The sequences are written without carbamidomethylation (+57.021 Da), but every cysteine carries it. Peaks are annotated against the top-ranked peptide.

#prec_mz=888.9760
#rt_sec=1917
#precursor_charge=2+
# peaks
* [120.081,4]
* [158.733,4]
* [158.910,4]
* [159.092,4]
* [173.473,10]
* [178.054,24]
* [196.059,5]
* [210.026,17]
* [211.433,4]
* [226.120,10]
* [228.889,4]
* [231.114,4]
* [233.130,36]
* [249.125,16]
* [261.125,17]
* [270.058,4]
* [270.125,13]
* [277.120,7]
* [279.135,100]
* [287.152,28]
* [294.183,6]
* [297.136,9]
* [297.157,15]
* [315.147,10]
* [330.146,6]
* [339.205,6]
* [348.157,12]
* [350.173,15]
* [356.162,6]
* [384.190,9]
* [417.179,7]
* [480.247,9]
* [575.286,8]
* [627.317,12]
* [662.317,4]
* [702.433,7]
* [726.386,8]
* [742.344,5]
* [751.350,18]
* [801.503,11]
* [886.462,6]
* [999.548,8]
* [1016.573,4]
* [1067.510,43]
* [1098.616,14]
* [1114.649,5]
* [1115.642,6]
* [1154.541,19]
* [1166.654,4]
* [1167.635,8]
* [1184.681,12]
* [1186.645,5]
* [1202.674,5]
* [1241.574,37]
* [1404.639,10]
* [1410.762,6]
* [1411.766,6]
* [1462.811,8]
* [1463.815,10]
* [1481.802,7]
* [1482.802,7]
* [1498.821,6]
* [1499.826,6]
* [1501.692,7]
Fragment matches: 279.135 = y2, 350.173 = y3, 575.286 = y5, 662.317 = y6, 1462.811 = y13, 315.147 = b2, 1016.573 = b8, 1115.642 = b9, 1202.674 = b10, 1498.821 = b13, 261.125 = y2-H2O, 297.136 = b2-H2O, 886.462 = b7-NH3, 999.548 = b8-NH3, 1098.616 = b9-NH3, 1410.762 = b12-NH3, 1481.802 = b13-NH3, 287.152 = a2, 297.157 = int(PQA), 339.205 = int(PIQ), 384.190 = int(SPQA), 702.433 = int(PIQLHL), 159.092 = W immonium, 1411.766 = b12-NH3 isotope, 1463.815 = y13 isotope, 1482.802 = b13-NH3 isotope, 1499.826 = b13 isotope
Assignment: QWPIQLHLVSPQAPY - probable
Modified residues: none
Monoisotopic mass: 1775.9359 Da
Mass error: +0.9 ppm
Backbone bonds with an ion: 6 of 14
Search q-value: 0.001
Taxon: Kuenenia stuttgartiensis
Neutral mass: 1775.937 Da
Residues whose order the peaks leave open: Q1-W2, P3-L8, P11-Q12, P14-Y15

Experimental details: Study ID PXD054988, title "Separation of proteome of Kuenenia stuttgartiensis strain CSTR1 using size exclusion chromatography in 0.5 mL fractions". The sample originates from Candidatus Kuenenia stuttgartensis. Sample conditions: run type: fraction series; strain: CSTR1; material: cell extract; extract: size exclusion fraction F18 (0.5 mL); fraction: F18. Digest: trypsin. The peptide ions were fragmented by HCD; the mass spectrometer was Orbitrap Fusion.